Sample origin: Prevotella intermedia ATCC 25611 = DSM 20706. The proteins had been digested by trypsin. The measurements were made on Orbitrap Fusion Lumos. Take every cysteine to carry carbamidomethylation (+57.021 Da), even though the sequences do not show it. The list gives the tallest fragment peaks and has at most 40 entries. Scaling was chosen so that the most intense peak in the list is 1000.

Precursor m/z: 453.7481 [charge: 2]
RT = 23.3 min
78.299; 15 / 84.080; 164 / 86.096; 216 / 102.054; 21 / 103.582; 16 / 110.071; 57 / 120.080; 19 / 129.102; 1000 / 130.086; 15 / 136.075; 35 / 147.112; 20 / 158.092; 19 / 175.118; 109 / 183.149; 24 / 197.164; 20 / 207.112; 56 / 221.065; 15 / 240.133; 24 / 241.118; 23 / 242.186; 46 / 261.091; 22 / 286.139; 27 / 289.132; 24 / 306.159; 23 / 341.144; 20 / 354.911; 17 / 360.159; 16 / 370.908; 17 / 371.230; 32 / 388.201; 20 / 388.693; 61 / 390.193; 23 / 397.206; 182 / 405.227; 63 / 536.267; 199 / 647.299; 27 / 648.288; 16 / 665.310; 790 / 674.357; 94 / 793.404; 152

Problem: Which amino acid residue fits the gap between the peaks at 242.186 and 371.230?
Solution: The gap comes to 129.044. The residue that fits is glutamate (E), residue mass 129.043.

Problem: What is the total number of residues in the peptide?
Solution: 7 residues in total.

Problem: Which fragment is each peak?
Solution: 175.118 = y1 | 306.159 = y2 | 405.227 = y3 | 536.267 = y4 | 665.310 = y5 | 793.404 = y6 | 397.206 = y6++ | 242.186 = b2 | 371.230 = b3 | 158.092 = y1-NH3 | 289.132 = y2-NH3 | 388.201 = y3-NH3 | 647.299 = y5-H2O | 648.288 = y5-NH3 | 388.693 = y6-NH3++ | 261.091 = int EM | 360.159 = int EMV | 84.080 = Imm-K-NH3 | 86.096 = Imm-L/I | 102.054 = Imm-E

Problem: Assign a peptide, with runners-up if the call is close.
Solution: IKEMVMR
Probability: 0.99

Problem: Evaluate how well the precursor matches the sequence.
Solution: The calculated m/z is 453.7486, so the error is -1.1 ppm.

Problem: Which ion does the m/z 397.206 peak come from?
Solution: The ion observed at m/z 397.206 is y6++. It represents the last 6 residues (KEMVMR), charge 2+.

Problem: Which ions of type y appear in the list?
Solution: y1, y2, y3, y4, y5 and y6.